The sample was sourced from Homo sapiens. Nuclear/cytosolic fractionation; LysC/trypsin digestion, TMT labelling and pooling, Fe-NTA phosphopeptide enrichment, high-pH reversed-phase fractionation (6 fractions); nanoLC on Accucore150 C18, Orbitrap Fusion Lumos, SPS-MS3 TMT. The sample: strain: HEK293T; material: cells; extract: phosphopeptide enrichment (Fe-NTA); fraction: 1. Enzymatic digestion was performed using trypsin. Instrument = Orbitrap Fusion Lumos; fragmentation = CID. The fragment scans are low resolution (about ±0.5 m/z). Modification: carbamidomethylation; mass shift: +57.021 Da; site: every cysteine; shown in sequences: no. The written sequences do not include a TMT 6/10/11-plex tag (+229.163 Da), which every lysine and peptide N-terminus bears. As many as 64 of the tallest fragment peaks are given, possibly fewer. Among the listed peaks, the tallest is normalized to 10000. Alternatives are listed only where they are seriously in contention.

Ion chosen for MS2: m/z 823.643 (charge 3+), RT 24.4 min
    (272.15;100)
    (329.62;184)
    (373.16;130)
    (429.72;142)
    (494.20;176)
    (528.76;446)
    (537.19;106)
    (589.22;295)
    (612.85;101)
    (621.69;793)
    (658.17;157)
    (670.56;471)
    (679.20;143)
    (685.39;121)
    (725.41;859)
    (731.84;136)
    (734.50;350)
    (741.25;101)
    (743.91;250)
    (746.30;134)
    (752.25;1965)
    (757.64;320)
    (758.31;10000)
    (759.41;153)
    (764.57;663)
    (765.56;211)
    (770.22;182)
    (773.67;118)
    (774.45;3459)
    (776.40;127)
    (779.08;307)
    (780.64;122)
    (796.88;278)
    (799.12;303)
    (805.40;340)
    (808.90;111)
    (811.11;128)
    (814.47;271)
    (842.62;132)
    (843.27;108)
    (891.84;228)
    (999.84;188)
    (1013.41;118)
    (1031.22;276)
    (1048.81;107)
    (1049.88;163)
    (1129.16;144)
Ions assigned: 589.22 = b3+ +DED, 528.76 = y9-H3PO4++, 743.91 = y13-H3PO4++, 891.84 = y15-H3PO4++, 1031.22 = b7-H3PO4+, 757.64 = b11-H3PO4++
Leading candidate: DEDS[+79.9663]EEDADS[+79.9663]EAERETPR, high, 90%
Modifications: phosphorylation on S4 and phosphorylation on S10
Matched intensity: 7%
Source protein: Deformed epidermal autoregulatory factor 1 homolog (DEAF1, O75398)
Location: 45-62
Observed mass: 2467.907 Da